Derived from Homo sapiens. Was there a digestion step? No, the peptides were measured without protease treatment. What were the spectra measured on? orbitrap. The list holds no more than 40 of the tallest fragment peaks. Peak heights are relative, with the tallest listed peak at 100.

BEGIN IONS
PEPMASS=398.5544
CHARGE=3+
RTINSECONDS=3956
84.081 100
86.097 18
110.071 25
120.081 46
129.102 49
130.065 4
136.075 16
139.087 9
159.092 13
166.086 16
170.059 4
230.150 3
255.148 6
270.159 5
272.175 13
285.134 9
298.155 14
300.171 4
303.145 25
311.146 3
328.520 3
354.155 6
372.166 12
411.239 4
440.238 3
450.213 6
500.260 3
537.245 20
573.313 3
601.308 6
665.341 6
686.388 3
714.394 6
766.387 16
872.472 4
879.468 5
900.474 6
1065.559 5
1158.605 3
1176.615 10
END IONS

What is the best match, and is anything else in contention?
1. KWLTKSFHF (confidence 99%)

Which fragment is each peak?
imm K-NH3 84.081
imm L/I 86.097
imm H 110.071
imm F 120.081
imm W 159.092
y1 166.086
int TK 230.150
int WL-CO 272.175
y2-H2O 285.134
b2-NH3 298.155
int WL 300.171
y2 303.145
int SFH-H2O 354.155
int SFH 372.166
b3-NH3 411.239
y7^2 440.238
y3 450.213
int KSFH 500.260
y4 537.245
y5 665.341
y6 766.387
y7 879.468
y8 1065.559

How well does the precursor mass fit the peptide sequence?
The expected m/z is 398.5537, making the error +1.7 ppm.

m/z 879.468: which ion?
Assignment for m/z 879.468: y7, i.e. the last 7 residues (LTKSFHF), charge 1+.